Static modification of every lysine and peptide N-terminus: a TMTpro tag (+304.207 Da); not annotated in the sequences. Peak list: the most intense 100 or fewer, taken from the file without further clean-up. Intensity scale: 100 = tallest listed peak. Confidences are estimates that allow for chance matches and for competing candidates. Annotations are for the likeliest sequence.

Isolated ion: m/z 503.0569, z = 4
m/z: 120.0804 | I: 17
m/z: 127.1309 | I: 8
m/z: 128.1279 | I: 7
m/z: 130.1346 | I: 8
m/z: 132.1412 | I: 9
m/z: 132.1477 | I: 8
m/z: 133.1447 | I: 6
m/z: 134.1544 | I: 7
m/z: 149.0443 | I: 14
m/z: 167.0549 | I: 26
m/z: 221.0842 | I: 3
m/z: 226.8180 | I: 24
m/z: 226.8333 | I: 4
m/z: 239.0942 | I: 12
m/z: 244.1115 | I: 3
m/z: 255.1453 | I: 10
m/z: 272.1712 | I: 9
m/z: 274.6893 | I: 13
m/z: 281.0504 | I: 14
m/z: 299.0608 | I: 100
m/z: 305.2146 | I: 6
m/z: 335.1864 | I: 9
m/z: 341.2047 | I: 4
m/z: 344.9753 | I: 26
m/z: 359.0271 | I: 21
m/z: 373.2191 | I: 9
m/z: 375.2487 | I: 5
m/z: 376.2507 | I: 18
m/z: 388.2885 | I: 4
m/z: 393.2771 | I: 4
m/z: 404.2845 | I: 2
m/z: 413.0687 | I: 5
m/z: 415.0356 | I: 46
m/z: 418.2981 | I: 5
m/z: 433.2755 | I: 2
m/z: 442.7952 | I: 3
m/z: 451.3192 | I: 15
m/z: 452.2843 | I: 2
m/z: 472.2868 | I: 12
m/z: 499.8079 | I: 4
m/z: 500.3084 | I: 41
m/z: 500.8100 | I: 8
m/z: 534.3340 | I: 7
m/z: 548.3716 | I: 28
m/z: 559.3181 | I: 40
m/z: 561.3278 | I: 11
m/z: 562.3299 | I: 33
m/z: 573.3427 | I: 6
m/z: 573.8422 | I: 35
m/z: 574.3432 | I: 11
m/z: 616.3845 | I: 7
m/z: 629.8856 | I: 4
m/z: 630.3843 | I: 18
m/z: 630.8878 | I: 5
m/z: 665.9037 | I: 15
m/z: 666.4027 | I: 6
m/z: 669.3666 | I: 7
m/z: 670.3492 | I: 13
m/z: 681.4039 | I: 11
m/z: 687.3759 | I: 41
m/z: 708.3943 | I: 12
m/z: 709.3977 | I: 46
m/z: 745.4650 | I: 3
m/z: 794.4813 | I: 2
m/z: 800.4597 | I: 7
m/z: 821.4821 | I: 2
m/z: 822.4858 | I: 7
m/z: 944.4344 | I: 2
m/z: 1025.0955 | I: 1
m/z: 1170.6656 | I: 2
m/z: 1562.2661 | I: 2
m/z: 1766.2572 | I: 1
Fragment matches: y1 +K at 451.3192, y2 +P at 548.3716, y2++ at 274.6893, b1 +F at 452.2843, b2++ +K at 442.7952, b3++ +D at 500.3084, b4++ +F at 573.8422, b5++ +I at 630.3843, b6++ +A at 665.9037, F immonium at 120.0804, intact tag at 305.2146, reporter at 127.1309, reporter at 128.1279, reporter at 130.1346, reporter at 132.1412, reporter at 132.1477, reporter at 133.1447, reporter at 134.1544, b3++ 13C at 500.8100, b4++ 13C at 574.3432, b5++ 13C at 630.8878, b6++ 13C at 666.4027
ID: FKDFIAMPK
Assignment confidence: almost certain
Theoretical neutral mass: 2008.2001 Da | Precursor error: -0.8 ppm | Share of listed intensity explained: 30%
Another precursor seems to contribute: AWFIQSVTPR, charge 3, m/z 503.62; its peaks: y2 at 272.1712, y3 at 373.2191, y4 at 472.2868, y5 at 559.3181, b2 at 562.3299, y6 at 687.3759, b3 at 709.3977, y7 at 800.4597, b4 at 822.4858

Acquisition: This one is from Bdellovibrio bacteriovorus HD100. Experimental condition: strain: HD100 and K-12 MG1655; material: cell pellet; genotype: wild type; medium: Ca/HEPES buffer. Digestion was done with trypsin. Instrument used: Orbitrap Fusion Lumos.